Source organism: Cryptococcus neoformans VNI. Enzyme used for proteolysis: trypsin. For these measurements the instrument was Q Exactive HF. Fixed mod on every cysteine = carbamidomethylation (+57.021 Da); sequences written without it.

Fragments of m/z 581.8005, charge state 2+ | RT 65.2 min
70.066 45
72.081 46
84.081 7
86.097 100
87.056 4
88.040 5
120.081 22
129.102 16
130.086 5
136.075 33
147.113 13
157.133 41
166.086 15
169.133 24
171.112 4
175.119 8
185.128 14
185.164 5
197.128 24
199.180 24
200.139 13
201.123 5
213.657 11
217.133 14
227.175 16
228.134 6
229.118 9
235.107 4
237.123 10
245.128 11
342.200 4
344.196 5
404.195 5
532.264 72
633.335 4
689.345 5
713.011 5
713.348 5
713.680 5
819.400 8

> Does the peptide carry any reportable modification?
No modification to report.

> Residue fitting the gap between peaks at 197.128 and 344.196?
The difference is 147.068, which corresponds to phenylalanine (F), residue mass 147.068.

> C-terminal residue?
Lysine [K].

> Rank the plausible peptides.
VPFGEVNCLK - 0.99

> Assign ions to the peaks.
70.066 is immonium P, 72.081 is immonium V, 84.081 is immonium K-NH3, 86.097 is immonium L/I, 87.056 is immonium N, 120.081 is immonium F, 129.102 is y1-H2O, 130.086 is y1-NH3, 147.113 is y1, 169.133 is a2, 197.128 is b2, 201.123 is internal EV-CO, 217.133 is internal PF-CO, 229.118 is internal EV, 245.128 is internal PF, 344.196 is b3, 532.264 is y9++, 633.335 is y5, 819.400 is y7

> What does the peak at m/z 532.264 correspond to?
The peak at m/z 532.264 is y9++: the last 9 residues (PFGEVNCLK), charge 2+.

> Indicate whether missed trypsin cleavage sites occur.
None were missed.